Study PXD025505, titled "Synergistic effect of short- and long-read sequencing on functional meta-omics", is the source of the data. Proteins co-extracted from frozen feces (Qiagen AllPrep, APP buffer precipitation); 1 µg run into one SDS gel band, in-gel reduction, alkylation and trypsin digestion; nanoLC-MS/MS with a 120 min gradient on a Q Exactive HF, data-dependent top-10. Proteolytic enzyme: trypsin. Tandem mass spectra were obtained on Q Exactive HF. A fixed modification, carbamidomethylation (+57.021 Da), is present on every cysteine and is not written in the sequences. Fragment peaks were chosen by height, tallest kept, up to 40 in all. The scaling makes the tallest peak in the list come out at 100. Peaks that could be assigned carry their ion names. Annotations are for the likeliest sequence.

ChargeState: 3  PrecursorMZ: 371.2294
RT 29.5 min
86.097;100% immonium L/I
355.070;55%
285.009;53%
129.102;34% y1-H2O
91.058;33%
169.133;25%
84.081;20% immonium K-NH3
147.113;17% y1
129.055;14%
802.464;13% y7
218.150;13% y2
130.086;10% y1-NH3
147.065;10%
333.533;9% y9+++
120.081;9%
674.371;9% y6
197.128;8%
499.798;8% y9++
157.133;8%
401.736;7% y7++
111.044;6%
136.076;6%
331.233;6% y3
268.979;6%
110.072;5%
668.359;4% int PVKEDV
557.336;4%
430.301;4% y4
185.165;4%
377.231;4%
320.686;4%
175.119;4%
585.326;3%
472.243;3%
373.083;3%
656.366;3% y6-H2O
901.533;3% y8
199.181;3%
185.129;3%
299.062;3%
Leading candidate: LPVKEDVIAK
Probability correct: 0.99
PTMs: none | Elemental formula: C51H90N12O15 | Mass error: +1.4 ppm | Share of listed intensity explained: 49% | Bonds covered: 8 of 9 | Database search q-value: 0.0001 | Precursor neutral mass: 1110.666 Da | Order not shown by the fragments: E5-D6